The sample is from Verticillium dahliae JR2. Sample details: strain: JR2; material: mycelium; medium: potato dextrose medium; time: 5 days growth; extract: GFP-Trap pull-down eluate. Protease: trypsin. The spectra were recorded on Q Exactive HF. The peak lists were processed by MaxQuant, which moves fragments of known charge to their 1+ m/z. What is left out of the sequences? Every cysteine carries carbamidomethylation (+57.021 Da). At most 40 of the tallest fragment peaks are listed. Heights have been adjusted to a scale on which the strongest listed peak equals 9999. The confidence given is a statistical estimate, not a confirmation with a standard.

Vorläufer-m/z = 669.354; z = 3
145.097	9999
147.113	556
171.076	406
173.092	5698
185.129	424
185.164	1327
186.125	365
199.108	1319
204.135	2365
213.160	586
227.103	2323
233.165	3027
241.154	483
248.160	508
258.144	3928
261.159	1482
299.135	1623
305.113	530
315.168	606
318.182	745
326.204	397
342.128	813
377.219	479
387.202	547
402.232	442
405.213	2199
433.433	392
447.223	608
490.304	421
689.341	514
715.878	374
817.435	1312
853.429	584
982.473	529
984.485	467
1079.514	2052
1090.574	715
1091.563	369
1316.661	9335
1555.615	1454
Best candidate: TASGIFLPESSVKELNEGK
P(correct): 90%
Alternative assignments: none
Elemental formula: C88H144N22O31
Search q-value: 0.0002
Protein: 10 kDa heat shock protein (BJF96_g10250, A0A2J8FH38)
Taxon: Verticillium dahliae
Peaks accounted for: 145.10 = a2, 147.11 = y1, 173.09 = b2, 186.13 = y2-H2O, 199.11 = internal PE-CO, 204.14 = y2, 227.10 = internal PE, 233.17 = internal IF-CO, 258.14 = internal KE, 261.16 = internal IF, 299.14 = b4-H2O, 315.17 = y3-H2O, 318.18 = internal GIF, 402.23 = internal SSVK, 405.21 = internal SGIF, 447.22 = y4, 689.34 = y6, 817.44 = y7, 1090.57 = y10, 1316.66 = y12